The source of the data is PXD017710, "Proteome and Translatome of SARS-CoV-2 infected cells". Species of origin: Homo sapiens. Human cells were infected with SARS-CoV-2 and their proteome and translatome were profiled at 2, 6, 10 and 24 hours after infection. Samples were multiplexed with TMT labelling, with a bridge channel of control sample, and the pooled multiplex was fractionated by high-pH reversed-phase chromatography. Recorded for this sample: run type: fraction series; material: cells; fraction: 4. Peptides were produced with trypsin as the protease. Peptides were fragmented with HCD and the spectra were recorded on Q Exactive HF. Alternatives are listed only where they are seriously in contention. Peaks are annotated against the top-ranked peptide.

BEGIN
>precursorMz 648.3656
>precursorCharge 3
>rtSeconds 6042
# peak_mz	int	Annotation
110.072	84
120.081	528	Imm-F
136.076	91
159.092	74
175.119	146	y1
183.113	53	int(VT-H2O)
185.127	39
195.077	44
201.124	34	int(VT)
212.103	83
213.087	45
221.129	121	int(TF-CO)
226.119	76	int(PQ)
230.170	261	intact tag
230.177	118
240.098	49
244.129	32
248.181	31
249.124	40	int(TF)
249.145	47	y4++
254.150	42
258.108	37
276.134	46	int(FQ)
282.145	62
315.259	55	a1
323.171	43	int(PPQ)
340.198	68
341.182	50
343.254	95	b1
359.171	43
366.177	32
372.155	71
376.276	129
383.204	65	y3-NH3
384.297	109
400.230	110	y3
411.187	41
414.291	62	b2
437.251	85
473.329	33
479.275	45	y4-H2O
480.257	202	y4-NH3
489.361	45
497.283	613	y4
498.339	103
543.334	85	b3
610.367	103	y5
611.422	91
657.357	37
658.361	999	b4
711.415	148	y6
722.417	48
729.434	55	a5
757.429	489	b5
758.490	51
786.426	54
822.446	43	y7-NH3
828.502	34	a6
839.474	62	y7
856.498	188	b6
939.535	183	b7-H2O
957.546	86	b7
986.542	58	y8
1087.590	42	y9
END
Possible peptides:
* (+229.16)-LAEDVVTFQTLPPQR	0.99
Mods: a TMT 6/10/11-plex tag on the N-terminus
Formula: C85[13C]4H144N21[15N]O26
Calculated mass: 1942.0727 Da
Precursor error: +1.2 ppm
Share of listed intensity explained: 73%
Cleavages seen: 13 of 14
Protein's organism: Homo sapiens
Observed mass: 1942.075 Da
Stretches of unproven order: P13-Q14